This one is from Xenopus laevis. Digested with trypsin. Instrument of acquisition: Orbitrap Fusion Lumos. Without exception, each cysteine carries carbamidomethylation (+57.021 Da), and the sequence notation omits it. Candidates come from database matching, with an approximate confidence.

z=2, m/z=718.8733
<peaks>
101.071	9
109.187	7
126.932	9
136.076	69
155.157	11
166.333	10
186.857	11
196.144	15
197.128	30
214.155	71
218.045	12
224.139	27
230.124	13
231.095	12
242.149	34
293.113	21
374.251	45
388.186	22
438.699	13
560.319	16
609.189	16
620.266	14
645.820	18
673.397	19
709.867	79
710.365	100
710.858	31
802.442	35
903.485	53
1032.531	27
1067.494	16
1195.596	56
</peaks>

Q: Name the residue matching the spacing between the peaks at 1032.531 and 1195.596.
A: The residue mass of tyrosine (Y) is 163.063, which matches the gap of 163.065.

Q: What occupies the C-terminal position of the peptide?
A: Lysine [K].

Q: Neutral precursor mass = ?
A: Mass (neutral) 1435.732 Da, computed as (m/z − 1.00728) × 2.

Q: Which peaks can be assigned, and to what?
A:
* 374.25 = y3
* 560.32 = y5
* 673.40 = y6
* 802.44 = y7
* 903.49 = y8
* 1032.53 = y9
* 1195.60 = y10
* 242.15 = b2
* 645.82 = b11^2
* 224.14 = b2-H2O
* 388.19 = b3-NH3
* 101.07 = a1
* 214.16 = a2
* 709.87 = parent-H2O^2
* 710.37 = parent-NH3^2
* 293.11 = int. YE
* 136.08 = Imm-Y

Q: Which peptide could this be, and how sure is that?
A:
#1 QLYETELADARK: very high, 99%

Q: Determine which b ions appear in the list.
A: b2 and b11.

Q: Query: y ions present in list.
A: y3, y5, y6, y7, y8, y9 and y10.